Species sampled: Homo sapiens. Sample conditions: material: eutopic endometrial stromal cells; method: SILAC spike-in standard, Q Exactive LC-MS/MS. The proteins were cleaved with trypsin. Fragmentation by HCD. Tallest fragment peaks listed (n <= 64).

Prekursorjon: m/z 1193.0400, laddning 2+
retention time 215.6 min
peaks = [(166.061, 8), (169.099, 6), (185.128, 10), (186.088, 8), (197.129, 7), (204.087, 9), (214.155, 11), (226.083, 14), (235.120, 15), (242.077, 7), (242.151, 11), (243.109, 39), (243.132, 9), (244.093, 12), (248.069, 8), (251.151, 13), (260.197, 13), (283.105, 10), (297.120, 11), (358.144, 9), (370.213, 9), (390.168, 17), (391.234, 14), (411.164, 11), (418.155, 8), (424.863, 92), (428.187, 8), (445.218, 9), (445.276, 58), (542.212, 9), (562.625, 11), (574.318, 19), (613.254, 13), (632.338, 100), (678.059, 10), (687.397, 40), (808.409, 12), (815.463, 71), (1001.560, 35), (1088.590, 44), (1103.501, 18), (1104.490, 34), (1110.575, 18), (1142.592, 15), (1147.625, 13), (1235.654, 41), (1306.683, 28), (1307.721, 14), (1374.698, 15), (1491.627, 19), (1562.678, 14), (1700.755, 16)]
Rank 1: NQGQC[+57.0215]GSC[+57.0215]WAFSSVGALEGQLK via the M+1 peak - 0.90
Mods: carbamidomethylation on C5 and carbamidomethylation on C8; Calculated monoisotopic mass: 2383.0685 Da; Explained intensity: 47%; Bonds covered: 11 of 21; Protein: Cathepsin K (CTSK, P43235); Residues: 132-153; Observed mass: 2384.065 Da (M+1 peak); Order not fixed by the main ion series: N1-Q2, G3-Q4, C5-W9, S13-V14, G15-A16, G19-Q20, L21-K22
Peak labels: {"y2": 260.197, "y4": 445.276, "y5": 574.318, "y6": 687.397, "y8": 815.463, "y10": 1001.560, "y11": 1088.590, "y12": 1235.654, "y13": 1306.683, "b2": 243.109, "b4": 428.187, "b2-NH3": 226.083, "b3-NH3": 283.105, "b4-NH3": 411.164, "internal AL": 185.128, "internal QG": 186.088, "internal QL-CO": 214.155, "internal QL": 242.151, "internal LE": 243.132, "internal SC[+57.0215]": 248.069, "internal C[+57.0215]WA": 418.155}